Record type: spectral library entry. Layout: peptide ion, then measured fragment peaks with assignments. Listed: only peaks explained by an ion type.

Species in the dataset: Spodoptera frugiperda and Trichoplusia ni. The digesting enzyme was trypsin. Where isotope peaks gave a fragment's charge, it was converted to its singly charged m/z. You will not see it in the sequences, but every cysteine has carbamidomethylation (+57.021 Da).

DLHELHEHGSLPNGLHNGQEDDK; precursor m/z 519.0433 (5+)
<peaks>
110.072,100 "imm. H"
129.103,96 "y1-H2O"
130.087,40 "y1-NH3"
147.113,70 "y1"
201.124,56 "a2"
212.103,12 "PN internal"
229.118,16 "b2"
262.140,43 "y2"
267.108,11 "HE internal"
325.187,11 "LPN internal"
366.178,14 "b3"
495.221,14 "b4"
691.289,10 "y6"
805.331,18 "y7"
942.390,27 "y8"
983.472,13 "a8"
1011.466,16 "b8"
1068.488,35 "b9"
1112.499,18 "y10"
1127.522,13 "a10"
1137.508,83 "b10-H2O"
1155.517,62 "b10"
1226.539,16 "y11"
1250.591,15 "b11-H2O"
1323.592,28 "y12"
1523.715,17 "y14"
</peaks>
Certainty: very high

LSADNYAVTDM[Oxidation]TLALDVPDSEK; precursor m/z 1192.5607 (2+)
<peaks>
129.102,3 "y1-H2O"
136.076,4 "imm. Y"
147.113,5 "y1"
173.129,6 "a2"
183.113,6 "b2-H2O"
201.124,6 "b2"
213.087,4 "PD internal"
230.077,5 "DN internal"
254.150,3 "b3-H2O"
258.145,3 "y2-H2O"
278.114,7 "NY internal"
349.152,7 "NYA internal"
363.188,18 "y3"
387.188,4 "b4"
388.146,4 "SADN internal"
393.142,7 "DNY internal"
429.162,11 "PDSE internal"
478.215,5 "y4"
484.202,7 "b5-NH3"
501.231,3 "b5"
557.256,8 "y5-H2O"
575.268,100 "y5"
647.267,6 "b6-NH3"
664.294,4 "b6"
674.337,32 "y6"
718.308,6 "b7-NH3"
735.329,4 "b7"
771.349,3 "y7-H2O"
789.363,17 "y7"
817.373,3 "b8-NH3"
902.448,13 "y8"
973.485,14 "y9"
1086.569,5 "y10"
1187.615,4 "y11"
1270.649,3 "y12-CH4SO"
1486.727,10 "y14-CH4SO"
1550.729,8 "y14"
1585.792,4 "y15-CH4SO"
1649.802,3 "y15"
1656.838,3 "y16-CH4SO"
</peaks>
Certainty: very high

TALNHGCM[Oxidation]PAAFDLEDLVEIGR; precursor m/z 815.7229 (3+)
<peaks>
110.071,16 "imm. H"
120.081,74 "imm. F"
141.102,13 "PA-CO internal"
145.097,16 "a2"
169.097,23 "PA internal"
173.092,15 "b2"
175.119,38 "y1"
201.123,30 "DL-CO internal"
215.139,24 "LE-CO internal"
229.118,18 "DL internal"
232.140,29 "y2"
240.134,19 "PAA internal"
243.133,10 "LE internal"
263.103,14 "FD internal"
334.140,11 "AFD internal"
345.224,37 "y3"
358.161,15 "DLE internal"
474.267,44 "y4"
502.228,13 "PAAFD internal"
573.337,49 "y5"
686.420,59 "y6"
754.330,28 "b7"
801.447,68 "y7"
883.352,14 "b8-H2O"
901.364,100 "b8"
930.488,72 "y8"
998.418,9 "b9"
1005.456,14 "b10-CH4SO"
1041.461,12 "a10"
1043.576,42 "y9"
1069.457,47 "b10"
1140.489,26 "b11"
1158.600,52 "y10"
1305.666,44 "y11"
1376.705,37 "y12"
</peaks>
Certainty: very high

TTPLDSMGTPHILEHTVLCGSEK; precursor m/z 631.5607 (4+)
<peaks>
110.072,89 "imm. H"
129.102,23 "y1-H2O"
130.086,93 "y1-NH3"
147.113,22 "y1"
159.077,9 "GT internal"
173.129,13 "TV-CO internal"
175.107,61 "a2"
183.149,100 "PL-CO internal"
201.123,12 "TV internal"
203.103,38 "b2"
207.125,7 "PH-CO internal"
211.144,26 "PL internal"
229.118,14 "LD internal"
235.119,30 "PH internal"
258.145,7 "y2-H2O"
276.153,7 "y2"
316.149,7 "LDS internal"
326.171,24 "PLD internal"
348.203,8 "PHI internal"
413.201,9 "PLDS internal"
420.209,13 "y4"
580.238,24 "y5"
693.322,40 "y6"
792.393,19 "y7"
893.439,19 "y8"
1012.489,11 "y9-H2O"
1030.500,20 "y9"
1159.543,11 "y10"
1254.614,7 "y11-H2O"
1272.624,27 "y11"
1385.710,8 "y12"
1504.760,9 "y13-H2O"
1601.808,22 "y14-H2O"
1619.821,58 "y14"
1759.876,11 "y16-H2O"
1777.892,17 "y16"
1995.956,8 "y18"
2092.983,11 "y19-H2O"
2110.989,16 "y19"
</peaks>
Certainty: very high

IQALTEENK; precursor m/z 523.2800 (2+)
<peaks>
129.102,47 "y1-H2O"
130.086,8 "y1-NH3"
147.113,15 "y1"
157.133,7 "AL-CO internal"
172.108,7 "QA-CO internal"
185.128,11 "AL internal"
197.128,8 "LT-H2O internal"
200.103,10 "QA internal"
203.102,7 "TE-CO internal"
213.087,9 "TE-H2O internal"
214.155,7 "a2"
215.139,5 "LT internal"
225.123,43 "b2-NH3"
231.097,28 "TE internal"
242.150,86 "b2"
244.092,5 "EN internal"
244.129,16 "y2-NH3"
261.156,71 "y2"
268.165,13 "ALT-H2O internal"
286.176,11 "ALT internal"
296.160,8 "b3-NH3"
313.187,35 "b3"
342.128,5 "TEE-H2O internal"
360.140,18 "TEE internal"
372.188,29 "y3-H2O"
373.172,6 "y3-NH3"
390.198,28 "y3"
415.219,6 "ALTE internal"
501.228,14 "y4-H2O"
519.241,25 "y4"
603.263,5 "y5-NH3"
620.288,57 "y5"
733.372,33 "y6"
804.408,100 "y7"
914.457,39 "y8-H2O"
915.441,32 "y8-NH3"
932.465,9 "y8"
</peaks>
Certainty: very high